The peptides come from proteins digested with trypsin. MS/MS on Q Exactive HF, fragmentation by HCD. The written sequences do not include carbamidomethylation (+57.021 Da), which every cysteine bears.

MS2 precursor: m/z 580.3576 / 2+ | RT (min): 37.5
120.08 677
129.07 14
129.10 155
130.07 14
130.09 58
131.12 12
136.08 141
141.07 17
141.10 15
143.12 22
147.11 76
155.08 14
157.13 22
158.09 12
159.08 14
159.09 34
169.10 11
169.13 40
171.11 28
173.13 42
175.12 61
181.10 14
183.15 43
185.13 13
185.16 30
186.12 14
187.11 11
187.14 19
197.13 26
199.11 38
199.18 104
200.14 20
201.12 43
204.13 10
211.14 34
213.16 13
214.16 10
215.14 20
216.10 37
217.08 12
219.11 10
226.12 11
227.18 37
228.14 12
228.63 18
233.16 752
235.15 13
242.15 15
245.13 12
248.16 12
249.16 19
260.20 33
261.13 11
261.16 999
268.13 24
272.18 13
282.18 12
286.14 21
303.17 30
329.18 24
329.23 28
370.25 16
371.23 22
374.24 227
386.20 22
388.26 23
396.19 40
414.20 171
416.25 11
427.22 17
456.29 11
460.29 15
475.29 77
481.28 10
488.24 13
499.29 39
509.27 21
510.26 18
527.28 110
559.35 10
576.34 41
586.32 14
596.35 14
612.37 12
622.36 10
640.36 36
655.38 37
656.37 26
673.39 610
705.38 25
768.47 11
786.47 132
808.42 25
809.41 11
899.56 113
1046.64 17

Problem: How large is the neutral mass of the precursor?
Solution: 1158.701 Da = 2 × (m/z − 1.00728).

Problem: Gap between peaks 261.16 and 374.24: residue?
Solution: With a residue mass of 113.08, leucine or isoleucine (L/I) matches the gap of 113.08.

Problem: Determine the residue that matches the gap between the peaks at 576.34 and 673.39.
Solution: They sit 97.05 apart, and that matches proline (P) (residue mass 97.05).

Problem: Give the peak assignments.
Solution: {"b2": 261.16, "a2": 233.16, "imm. F": 120.08, "y6": 673.39, "b3": 374.24, "int PTSQ": 414.20, "y1-18": 129.10, "y7": 786.47, "y8": 899.56, "int PTSQI": 527.28, "int LL-28": 199.18, "y4": 475.29, "y1": 147.11, "y1-17": 130.09, "int LP-28": 183.15, "y5": 576.34, "int PT": 199.11, "y6-18": 655.38, "int LL": 227.18, "int SQ": 216.10, "int LP": 211.14, "y2": 260.20, "int PT-28": 171.11, "int SQI": 329.18, "y3": 388.26, "y3-17": 371.23, "y3-18": 370.25, "int QI": 242.15, "int PT-18": 181.10, "int QI-28": 214.16}

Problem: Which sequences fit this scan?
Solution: LFLLPTSQIK (prob. 99%)